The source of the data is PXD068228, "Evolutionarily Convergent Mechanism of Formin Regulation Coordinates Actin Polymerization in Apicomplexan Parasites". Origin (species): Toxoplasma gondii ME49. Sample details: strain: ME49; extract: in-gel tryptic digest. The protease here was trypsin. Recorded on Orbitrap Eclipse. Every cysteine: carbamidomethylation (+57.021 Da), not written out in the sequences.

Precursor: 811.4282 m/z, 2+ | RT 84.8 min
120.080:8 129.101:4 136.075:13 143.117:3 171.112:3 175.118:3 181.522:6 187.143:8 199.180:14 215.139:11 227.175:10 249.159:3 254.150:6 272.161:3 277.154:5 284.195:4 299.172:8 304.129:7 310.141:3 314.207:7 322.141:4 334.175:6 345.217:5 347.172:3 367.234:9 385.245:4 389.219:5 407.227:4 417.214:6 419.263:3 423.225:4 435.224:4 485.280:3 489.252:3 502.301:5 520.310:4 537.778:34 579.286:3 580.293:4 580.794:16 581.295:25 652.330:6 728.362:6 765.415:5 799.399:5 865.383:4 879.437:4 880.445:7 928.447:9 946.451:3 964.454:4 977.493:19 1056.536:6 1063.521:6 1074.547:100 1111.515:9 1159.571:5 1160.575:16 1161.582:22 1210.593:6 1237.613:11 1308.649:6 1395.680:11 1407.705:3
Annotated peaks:
- 1074.55: y10
- 537.78: y10++
- 581.30: PPDISA internal
- 977.49: y9
- 199.18: a2
- 136.08: imm(Y)
- 1237.61: y11
- 1395.68: y13
- 227.18: b2
- 367.23: b4-H2O
- 120.08: imm(F)
- 304.13: GTY-H2O internal
- 880.45: y8
- 652.33: y6
- 254.15: LGT-H2O internal
- 1056.54: y10-H2O
- 765.42: y7
- 423.23: PPDI internal
- 129.10: y1-H2O
- 435.22: LGTY internal
- 322.14: GTY internal
- 284.20: b3
- 385.25: b4
- 310.14: PPD internal
- 489.25: y9++
- 272.16: LGT internal
- 143.12: LG-CO internal
- 171.11: LG internal
Rank 1: LLGTYPPDISAFAEK
Confidence: 0.98
Chemical formula: C76H116N16O23; Calculated mass: 1620.8399 Da; Cleavages seen: 8 of 14; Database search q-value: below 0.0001; From protein: NADH:ubiquinone reductase (non-electrogenic) (TGME49_288830, S8EWS1); Species: Toxoplasma gondii; Observed mass: 1620.842 Da; Stretches of unproven order: S10-K15